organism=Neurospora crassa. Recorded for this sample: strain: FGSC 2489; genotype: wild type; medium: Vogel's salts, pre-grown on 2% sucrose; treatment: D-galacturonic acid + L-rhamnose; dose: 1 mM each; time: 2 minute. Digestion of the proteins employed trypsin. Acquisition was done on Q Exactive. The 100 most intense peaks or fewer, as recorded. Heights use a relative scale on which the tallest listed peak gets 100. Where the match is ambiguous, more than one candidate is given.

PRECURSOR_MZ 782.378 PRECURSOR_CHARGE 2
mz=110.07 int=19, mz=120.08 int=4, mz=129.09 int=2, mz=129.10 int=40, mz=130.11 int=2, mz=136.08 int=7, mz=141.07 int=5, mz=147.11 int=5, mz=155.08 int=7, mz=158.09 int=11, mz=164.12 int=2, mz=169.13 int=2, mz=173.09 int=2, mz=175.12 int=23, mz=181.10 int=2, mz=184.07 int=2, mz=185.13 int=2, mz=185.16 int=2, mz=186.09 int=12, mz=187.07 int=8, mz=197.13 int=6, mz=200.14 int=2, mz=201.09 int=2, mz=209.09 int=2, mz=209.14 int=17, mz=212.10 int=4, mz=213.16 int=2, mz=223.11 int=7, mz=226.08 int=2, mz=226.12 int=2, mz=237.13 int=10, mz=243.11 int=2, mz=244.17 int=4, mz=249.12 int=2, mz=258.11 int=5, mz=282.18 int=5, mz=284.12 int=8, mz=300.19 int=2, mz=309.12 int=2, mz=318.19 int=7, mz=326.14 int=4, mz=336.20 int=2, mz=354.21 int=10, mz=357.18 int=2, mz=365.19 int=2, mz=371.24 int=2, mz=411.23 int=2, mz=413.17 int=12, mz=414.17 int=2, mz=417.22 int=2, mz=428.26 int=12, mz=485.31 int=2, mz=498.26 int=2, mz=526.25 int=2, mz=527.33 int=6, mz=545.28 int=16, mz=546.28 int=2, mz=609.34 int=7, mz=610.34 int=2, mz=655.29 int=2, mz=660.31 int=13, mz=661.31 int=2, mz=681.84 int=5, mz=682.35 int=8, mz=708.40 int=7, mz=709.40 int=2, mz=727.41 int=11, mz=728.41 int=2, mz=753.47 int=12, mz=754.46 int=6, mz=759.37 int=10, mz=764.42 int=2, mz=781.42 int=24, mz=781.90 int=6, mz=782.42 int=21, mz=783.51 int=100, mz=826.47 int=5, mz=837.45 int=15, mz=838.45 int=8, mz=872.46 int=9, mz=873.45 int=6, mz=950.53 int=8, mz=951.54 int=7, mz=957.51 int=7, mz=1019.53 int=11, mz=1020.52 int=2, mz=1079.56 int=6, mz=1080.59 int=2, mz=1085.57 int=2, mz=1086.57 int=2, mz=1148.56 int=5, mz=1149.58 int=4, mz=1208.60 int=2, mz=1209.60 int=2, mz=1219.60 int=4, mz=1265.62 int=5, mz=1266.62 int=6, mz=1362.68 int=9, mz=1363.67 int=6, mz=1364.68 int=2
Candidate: NAGTAEFLVDQQNR picked at isotope +1
Conf.: fairly high
Other possibilities: -
PTMs: none | Monoisotopic mass: 1561.7485 Da | Bond coverage: 10 of 13 | Order not shown by the fragments: N1-A2, A5-E6, Q12-N13
Peak annotations:
175.12: y1
417.22: y3
545.28: y4
660.31: y5
759.37: y6
872.46: y7
1019.53: y8
1219.60: y10
186.09: b2
243.11: b3
226.08: b3-NH3
326.14: b4-H2O
158.09: a2
120.08: imm. F
546.28: y4 isotope
661.31: y5 isotope
Looks chimeric with: SYNNGAMVAEVPVGR/2 at m/z 782.38, with y4 428.26, y5 527.33, y7 727.41, y8 826.47, y9 957.51, y11 1085.57